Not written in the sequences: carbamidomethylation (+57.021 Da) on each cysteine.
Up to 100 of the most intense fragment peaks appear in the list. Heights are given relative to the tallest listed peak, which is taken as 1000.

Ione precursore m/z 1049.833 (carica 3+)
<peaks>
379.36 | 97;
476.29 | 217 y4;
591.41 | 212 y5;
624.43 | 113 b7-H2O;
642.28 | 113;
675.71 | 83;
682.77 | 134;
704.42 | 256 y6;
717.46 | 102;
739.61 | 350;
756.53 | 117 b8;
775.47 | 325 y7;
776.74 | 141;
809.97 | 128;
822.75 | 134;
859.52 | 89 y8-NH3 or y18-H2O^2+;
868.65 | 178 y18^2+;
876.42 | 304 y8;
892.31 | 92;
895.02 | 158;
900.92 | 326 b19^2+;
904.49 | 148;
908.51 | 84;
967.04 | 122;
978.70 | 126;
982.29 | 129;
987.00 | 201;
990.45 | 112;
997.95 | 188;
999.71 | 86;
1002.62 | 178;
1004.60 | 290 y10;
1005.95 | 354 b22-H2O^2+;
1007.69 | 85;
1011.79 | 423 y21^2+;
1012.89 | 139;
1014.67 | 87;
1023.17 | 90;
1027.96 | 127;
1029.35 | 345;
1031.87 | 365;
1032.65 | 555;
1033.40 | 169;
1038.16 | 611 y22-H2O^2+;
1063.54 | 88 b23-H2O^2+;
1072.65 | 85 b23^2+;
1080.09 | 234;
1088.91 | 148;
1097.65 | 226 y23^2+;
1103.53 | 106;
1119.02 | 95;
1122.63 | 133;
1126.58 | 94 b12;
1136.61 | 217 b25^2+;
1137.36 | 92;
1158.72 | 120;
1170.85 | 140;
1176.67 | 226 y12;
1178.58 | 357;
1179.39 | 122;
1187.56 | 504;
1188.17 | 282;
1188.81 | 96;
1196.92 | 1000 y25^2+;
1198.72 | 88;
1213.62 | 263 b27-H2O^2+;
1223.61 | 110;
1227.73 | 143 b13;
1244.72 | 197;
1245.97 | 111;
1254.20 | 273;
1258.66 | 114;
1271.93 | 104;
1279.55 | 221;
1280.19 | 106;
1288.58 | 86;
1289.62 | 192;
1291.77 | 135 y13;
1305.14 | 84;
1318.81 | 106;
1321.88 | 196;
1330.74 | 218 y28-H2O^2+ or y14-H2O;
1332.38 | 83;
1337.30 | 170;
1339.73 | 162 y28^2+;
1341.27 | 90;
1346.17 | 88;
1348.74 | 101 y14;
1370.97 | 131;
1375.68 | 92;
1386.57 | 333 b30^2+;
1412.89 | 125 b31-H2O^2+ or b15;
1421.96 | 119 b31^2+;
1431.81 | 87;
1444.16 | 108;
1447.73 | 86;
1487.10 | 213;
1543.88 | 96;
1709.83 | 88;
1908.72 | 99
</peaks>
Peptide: LGVEATANPTTATNATGQTGDGDGATALDVAMR, 99%
Modifications: none
Molecular formula: C127H211N39O52S
Backbone bonds with an ion: 17 of 32
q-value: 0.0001
Taxon: Trypanosoma brucei
Precursor neutral mass: 3146.477 Da
Residues the ladder does not order: L1-A5, T6-N8, P9-T10, T11-A12, N14-A15, T16-T19, G22-D23, G24-A25, M32-R33

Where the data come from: Sample source (organism): Trypanosoma brucei brucei TREU927. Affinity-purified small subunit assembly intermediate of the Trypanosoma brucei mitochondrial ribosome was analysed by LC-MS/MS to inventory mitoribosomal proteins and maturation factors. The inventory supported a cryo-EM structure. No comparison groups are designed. Conditions of this sample: strain: TREU927; material: affinity-purified mitoribosomal small subunit assembly intermediate. The protease used was trypsin. For these measurements the instrument was LTQ Orbitrap Elite. Fragment tolerance: 0.5 m/z.